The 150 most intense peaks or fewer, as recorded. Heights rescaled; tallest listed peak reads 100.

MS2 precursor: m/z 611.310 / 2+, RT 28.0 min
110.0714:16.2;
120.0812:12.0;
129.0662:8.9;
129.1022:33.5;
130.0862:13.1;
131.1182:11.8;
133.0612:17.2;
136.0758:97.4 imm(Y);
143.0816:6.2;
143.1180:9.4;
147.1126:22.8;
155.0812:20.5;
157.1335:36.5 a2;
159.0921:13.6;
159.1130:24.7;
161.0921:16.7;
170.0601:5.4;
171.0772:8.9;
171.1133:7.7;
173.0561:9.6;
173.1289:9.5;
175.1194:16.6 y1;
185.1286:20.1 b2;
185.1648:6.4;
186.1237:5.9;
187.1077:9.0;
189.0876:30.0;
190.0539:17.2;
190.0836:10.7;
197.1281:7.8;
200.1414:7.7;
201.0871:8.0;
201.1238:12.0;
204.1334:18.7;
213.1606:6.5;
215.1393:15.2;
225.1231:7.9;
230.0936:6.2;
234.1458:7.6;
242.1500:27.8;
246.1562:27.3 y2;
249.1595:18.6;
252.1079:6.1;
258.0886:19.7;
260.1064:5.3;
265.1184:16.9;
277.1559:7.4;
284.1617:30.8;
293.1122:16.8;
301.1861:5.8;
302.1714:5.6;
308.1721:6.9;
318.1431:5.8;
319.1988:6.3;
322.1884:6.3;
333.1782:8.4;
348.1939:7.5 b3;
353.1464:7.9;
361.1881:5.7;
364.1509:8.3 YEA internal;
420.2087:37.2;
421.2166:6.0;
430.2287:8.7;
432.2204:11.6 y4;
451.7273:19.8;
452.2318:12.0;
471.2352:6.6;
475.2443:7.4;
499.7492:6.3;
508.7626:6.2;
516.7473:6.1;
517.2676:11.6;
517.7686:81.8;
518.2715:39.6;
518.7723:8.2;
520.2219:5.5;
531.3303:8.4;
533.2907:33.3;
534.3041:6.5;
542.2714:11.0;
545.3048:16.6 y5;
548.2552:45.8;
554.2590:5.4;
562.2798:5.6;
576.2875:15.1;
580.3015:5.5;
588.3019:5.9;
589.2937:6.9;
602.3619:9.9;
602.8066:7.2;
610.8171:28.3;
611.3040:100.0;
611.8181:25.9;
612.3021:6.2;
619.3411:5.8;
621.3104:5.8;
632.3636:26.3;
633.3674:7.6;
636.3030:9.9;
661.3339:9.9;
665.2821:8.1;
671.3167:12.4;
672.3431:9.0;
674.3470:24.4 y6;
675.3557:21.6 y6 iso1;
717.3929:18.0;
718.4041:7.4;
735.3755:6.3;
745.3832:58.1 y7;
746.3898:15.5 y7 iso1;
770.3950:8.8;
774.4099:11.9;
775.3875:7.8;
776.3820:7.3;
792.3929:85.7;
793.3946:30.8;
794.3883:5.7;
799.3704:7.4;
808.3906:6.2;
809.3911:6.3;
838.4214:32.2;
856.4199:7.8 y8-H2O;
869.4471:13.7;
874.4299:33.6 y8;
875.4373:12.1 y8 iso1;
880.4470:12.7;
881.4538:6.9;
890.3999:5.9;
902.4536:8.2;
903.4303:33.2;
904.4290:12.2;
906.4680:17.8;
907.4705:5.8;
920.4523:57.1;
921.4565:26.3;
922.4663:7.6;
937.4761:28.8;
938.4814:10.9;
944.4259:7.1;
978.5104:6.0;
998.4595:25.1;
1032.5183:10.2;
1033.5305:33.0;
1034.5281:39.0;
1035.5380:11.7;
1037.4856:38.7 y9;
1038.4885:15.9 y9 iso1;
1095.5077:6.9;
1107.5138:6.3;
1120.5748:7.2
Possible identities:
- ALYEAELADAR (confidence 99%)
Matched intensity: 19% | Bonds covered: 8 of 10 | Observed mass: 1220.605 Da

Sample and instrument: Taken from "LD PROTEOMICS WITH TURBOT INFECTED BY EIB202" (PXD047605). Species: Scophthalmus maximus. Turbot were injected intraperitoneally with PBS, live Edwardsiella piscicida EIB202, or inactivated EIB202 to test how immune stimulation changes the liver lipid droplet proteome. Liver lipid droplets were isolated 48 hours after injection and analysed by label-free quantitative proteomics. Enzyme: trypsin. Note that the data were acquired on Q Exactive HF with HCD fragmentation.